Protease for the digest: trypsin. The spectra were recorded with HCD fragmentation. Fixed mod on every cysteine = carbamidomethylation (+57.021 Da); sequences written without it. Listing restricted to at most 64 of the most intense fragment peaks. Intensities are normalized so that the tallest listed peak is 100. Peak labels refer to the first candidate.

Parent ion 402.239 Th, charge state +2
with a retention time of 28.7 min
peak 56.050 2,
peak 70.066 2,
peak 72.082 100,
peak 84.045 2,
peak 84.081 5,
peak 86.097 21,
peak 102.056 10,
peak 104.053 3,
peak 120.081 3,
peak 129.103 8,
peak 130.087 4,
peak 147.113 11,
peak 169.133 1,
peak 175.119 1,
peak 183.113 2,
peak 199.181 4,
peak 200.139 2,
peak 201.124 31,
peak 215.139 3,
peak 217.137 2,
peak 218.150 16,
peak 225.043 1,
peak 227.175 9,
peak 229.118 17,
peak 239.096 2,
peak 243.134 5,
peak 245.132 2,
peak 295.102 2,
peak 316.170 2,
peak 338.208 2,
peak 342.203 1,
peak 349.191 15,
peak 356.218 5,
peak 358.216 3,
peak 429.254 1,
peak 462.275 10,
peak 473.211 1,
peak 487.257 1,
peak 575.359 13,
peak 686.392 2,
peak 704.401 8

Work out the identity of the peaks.
72.082: immonium V
84.045: immonium E-H2O
84.081: immonium K-NH3
86.097: immonium L/I
102.056: immonium E
104.053: immonium M
129.103: y1-H2O
130.087: y1-NH3
147.113: y1
199.181: int IL-CO
200.139: y2-H2O
201.124: a2
215.139: int EI-CO
217.137: int LM-CO
218.150: y2
227.175: int IL
229.118: b2
243.134: int EI
245.132: int LM
316.170: int LMA
338.208: int EIL-H2O
342.203: b3
349.191: y3
356.218: int EIL
358.216: int ILM
429.254: int ILMA
462.275: y4
487.257: int EILM
575.359: y5
686.392: y6-H2O
704.401: y6

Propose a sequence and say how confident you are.
1) VEILMAK - 0.99

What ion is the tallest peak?
m/z 72.082 represents immonium V, namely the immonium ion of valine.

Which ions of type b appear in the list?
b2 and b3.

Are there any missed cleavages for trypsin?
No missed sites.